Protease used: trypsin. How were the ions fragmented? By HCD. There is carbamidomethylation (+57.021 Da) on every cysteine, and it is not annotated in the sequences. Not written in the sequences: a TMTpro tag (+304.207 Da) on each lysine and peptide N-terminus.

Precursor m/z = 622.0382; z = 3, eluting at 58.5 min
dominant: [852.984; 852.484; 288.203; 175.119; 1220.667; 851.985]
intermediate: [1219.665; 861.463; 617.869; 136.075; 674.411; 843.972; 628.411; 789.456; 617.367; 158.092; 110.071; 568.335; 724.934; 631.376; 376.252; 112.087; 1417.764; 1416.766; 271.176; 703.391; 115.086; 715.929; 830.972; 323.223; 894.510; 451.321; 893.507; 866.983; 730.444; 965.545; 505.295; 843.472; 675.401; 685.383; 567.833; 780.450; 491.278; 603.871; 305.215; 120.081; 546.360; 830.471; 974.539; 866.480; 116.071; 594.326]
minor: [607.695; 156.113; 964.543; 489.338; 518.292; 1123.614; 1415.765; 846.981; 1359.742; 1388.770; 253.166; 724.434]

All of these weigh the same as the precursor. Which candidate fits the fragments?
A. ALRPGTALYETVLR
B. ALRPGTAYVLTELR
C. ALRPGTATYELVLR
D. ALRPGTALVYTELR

The answer is B. Matches (b and y ions) = 9 for A, 14 for B, 8 for C and 10 for D.

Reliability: almost certain
Fragment annotation: 175.119 [y1]; 288.203 [y2]; 518.292 [y4]; 631.376 [y5]; 730.444 [y6]; 893.507 [y7]; 964.543 [y8]; 1219.665 [y11]; 376.252 [b1]; 489.338 [b2]; 323.223 [b3++]; 567.833 [b8++]; 617.367 [b9++]; 724.434 [b11++]; 158.092 [y1-NH3]; 271.176 [y2-NH3]; 628.411 [b3-NH3]; 112.087 [immonium R-NH3]; 136.075 [immonium Y]; 305.215 [cleaved tag]; 617.869 [b9++ M+1]; 894.510 [y7 M+1]